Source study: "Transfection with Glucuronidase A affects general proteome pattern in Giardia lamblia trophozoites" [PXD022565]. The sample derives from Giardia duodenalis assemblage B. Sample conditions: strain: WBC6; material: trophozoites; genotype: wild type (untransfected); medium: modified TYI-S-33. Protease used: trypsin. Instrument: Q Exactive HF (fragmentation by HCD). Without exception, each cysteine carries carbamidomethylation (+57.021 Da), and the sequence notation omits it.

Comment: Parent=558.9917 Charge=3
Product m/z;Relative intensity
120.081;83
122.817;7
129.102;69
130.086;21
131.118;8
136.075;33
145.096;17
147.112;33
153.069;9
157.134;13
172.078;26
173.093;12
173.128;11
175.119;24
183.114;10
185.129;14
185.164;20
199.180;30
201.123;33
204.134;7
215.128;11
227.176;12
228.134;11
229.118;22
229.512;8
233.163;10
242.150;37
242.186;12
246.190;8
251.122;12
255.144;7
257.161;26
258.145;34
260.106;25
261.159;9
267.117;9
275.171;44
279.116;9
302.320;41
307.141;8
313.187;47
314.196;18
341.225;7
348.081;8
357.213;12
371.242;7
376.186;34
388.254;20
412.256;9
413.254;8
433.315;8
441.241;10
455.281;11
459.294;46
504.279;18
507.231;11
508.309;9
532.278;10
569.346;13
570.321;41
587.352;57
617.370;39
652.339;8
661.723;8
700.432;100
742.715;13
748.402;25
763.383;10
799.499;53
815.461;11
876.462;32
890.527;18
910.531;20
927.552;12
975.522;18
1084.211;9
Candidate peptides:
1. LKDLFMQVLQAIQK: confident
PTMs: none
Precursor error: -0.3 ppm
Backbone bonds with an ion: 11 of 13
Measured neutral mass: 1673.953 Da
Fragment assignments: [(147.112, "y1"), (275.171, "y2"), (388.254, "y3"), (459.294, "y4"), (587.352, "y5"), (700.432, "y6"), (799.499, "y7"), (927.552, "y8"), (242.186, "b2"), (357.213, "b3"), (617.370, "b5"), (748.402, "b6"), (876.462, "b7"), (975.522, "b8"), (129.102, "y1-H2O"), (130.086, "y1-NH3"), (257.161, "y2-H2O"), (258.145, "y2-NH3"), (570.321, "y5-NH3"), (910.531, "y8-NH3"), (157.134, "int AI-CO"), (185.129, "int AI"), (201.123, "int DL-CO"), (228.134, "int QV"), (229.118, "int DL"), (233.163, "int LF-CO"), (242.150, "int LQ"), (251.122, "int FM-CO"), (260.106, "int MQ"), (261.159, "int LF"), (279.116, "int FM"), (313.187, "int LQA"), (376.186, "int DLF"), (412.256, "int VLQA"), (441.241, "int QAIQ"), (504.279, "int KDLF"), (120.081, "F immonium")]